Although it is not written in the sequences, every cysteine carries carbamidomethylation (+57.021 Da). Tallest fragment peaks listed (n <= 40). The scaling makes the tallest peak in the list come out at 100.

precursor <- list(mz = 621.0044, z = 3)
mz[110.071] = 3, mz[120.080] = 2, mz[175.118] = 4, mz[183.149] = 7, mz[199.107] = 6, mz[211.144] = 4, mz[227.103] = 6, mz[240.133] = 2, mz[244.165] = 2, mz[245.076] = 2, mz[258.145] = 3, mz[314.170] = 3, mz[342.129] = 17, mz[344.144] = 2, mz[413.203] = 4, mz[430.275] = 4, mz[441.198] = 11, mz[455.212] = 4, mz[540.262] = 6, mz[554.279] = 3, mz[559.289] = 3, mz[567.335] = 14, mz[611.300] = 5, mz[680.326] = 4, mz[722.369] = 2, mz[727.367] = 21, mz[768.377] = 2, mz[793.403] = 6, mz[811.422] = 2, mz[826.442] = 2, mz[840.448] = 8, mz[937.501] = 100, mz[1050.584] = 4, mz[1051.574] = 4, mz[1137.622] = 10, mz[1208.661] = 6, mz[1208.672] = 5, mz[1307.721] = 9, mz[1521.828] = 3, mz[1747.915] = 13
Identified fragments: y_1 +R (175.118), y_4 +AAL (430.275), y_5 +H (567.335), y_6 +C (727.367), y_7 +L (840.448), y_8 +P (937.501), y_9 +L (1050.584), y_10 +S (1137.622), y_11 +A (1208.661), y_12 +V (1307.721), y_14 +DV (1521.828), y_16 +PE (1747.915), b_2 +IP (211.144), b_4 +ED (455.212), b_5 +V (554.279), b_8 +VAS (811.422), b_8-18 (793.403), a_2 (183.149), int. PE-28 (199.107), int. PE (227.103), int. VAS-18 (240.133), int. ED (245.076), int. VAS (258.145), int. DVV (314.170), int. PED (342.129), int. EDV (344.144), int. PEDV (441.198), int. PEDVV (540.262), int. PEDVVA (611.300), immonium H (110.071)
Rank 1: IPEDVVASLPLCHAALR
Certainty: high
Chemical formula: C82H137N23O24S
Share of listed intensity explained: 91%
Backbone bonds with an ion: 14 of 16
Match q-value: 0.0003
Observed mass: 1859.991 Da
Order taken from the database: A14-L16

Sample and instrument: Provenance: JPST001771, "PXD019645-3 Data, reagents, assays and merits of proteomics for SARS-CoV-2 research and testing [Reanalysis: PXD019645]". Conditions of this sample: material: cells. Enzyme used for proteolysis: trypsin. Instrument of acquisition: Orbitrap Fusion Lumos.